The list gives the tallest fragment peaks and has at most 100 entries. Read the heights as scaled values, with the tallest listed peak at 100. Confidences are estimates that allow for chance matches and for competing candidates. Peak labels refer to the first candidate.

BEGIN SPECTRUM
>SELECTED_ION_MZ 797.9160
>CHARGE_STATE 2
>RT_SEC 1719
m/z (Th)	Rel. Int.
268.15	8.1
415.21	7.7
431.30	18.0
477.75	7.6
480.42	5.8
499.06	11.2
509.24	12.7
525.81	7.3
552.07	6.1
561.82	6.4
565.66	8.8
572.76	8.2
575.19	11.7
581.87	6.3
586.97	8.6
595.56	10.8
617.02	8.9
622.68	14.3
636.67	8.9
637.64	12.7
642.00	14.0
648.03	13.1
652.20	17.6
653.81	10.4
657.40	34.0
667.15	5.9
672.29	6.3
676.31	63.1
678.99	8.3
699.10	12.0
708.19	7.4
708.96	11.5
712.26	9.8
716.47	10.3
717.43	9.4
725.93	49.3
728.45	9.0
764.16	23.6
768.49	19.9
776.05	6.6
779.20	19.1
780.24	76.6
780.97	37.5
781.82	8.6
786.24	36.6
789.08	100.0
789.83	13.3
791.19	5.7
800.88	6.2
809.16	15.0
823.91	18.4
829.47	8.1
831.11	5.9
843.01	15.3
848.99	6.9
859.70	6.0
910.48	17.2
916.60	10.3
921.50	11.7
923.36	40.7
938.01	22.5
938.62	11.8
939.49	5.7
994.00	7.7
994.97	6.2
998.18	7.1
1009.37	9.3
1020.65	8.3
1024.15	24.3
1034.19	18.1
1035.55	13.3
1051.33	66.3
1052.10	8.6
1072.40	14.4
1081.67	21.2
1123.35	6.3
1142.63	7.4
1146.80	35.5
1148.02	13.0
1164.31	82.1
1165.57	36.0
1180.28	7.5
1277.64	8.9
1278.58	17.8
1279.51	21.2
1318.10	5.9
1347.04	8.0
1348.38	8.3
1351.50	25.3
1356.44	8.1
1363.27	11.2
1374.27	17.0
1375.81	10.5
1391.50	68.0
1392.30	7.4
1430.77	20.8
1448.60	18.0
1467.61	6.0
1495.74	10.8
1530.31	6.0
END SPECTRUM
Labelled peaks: 431.30 = y4 | 657.40 = y6 +LI | 786.24 = y7 +E | 923.36 = y8 +H | 1180.28 = y10 +EQ | 1351.50 = y12 +GN | 676.31 = y12^2+ | 725.93 = y13^2+ +V | 415.21 = b5 | 672.29 = b7 +EQ | 809.16 = b8 +H | 1164.31 = b11 +ELI | 1278.58 = b12 +N | 1391.50 = b13 +I | 1448.60 = b14 +G | 667.15 = y12-18^2+ | 791.19 = b8-18 | 1051.33 = y9 or b10 | 789.08 = parent-18^2+
Candidate sequences:
#1 GSVGNEQHELINIGK (almost certain)
PTMs: none
Formula: C67H111N21O24
Theoretical neutral mass: 1593.8111 Da
Mass error: +4.0 ppm
Share of listed intensity explained: 39%
From protein: Large ribosomal subunit protein uL2 (rplB, A0A2T5IPC1)
Location: 193-207
Cleavage: one end was not made by the enzyme
Residues the ladder does not order: G1-S2, G4-N5, E6-Q7

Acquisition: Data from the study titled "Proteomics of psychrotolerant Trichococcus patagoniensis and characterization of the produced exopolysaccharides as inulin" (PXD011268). The sample analysed here came from Trichococcus patagoniensis. Conditions of this sample: strain: DSM 18806T; material: cells; treatment: growth at 30 °C; extract: French press lysate, in-gel tryptic digest; fraction: gel slice c. The proteins had been digested by trypsin. Acquisition: CID on LTQ Orbitrap. Fragments were measured at unit resolution, so match them within 0.5 m/z.